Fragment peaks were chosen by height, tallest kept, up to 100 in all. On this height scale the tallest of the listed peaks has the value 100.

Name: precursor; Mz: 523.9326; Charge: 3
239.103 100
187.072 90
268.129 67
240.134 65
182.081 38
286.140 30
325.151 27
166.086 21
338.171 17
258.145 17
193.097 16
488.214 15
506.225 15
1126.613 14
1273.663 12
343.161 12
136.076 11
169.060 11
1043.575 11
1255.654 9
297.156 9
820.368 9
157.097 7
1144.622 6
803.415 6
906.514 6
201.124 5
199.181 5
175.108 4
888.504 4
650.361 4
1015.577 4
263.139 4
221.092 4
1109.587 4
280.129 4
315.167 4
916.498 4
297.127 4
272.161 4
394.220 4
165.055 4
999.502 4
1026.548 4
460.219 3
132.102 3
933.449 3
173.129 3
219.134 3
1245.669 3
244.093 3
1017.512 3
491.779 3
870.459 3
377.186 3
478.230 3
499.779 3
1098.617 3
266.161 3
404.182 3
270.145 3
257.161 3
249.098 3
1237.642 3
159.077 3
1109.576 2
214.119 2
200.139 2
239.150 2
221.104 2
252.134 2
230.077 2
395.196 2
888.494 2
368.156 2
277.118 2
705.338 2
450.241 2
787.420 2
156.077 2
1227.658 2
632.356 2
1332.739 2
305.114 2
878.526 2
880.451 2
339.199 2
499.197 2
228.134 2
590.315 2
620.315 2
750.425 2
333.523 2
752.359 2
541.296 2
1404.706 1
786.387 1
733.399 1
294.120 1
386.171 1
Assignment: KQHKDLGVHTEMF (prob. 99%)
Chemical formula: C69H108N20O20S; Precursor mass error: -0.6 ppm; Protein match: Acetyl-CoA hydrolase (CELE_ZK1320.9, Q09657); Residues: 264-276; Protein's organism: Caenorhabditis elegans; Neutral mass: 1568.776 Da; Termini: one end was not made by the enzyme
Peak annotations:
b2-17: 240.13
int(DLG): 286.14
y1: 166.09
b10-18: 1126.61
b11: 1273.66
b9: 1043.58
b11-18: 1255.65
y7: 820.37
b10: 1144.62
b8: 906.51
b8-18: 888.50
a9: 1015.58
y2: 297.13
b3: 394.22
b9-17: 1026.55
y8: 933.45
a11: 1245.67
b2: 257.16
b2-18: 239.15
int(HTE): 368.16
a8: 878.53
int(HTEM): 499.20
b5-17: 620.32
b6: 750.43
b12: 1404.71
b6-17: 733.40

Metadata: The sample was prepared from Caenorhabditis elegans. Experimental condition: strain: syp-4::ha(ie29); gfp::cosa-1(meIs8); genotype: HA-tagged SYP-4, GFP-tagged COSA-1; material: meiotic nuclei from germline; time: young adult (48 hours after L1); medium: peptone-enriched nematode growth medium with E. coli OP50; treatment: bait: anti-HA antibody (SYP-4::HA); extract: anti-HA immunoprecipitation, in-gel digestion. Enzyme used for proteolysis: chymotrypsin.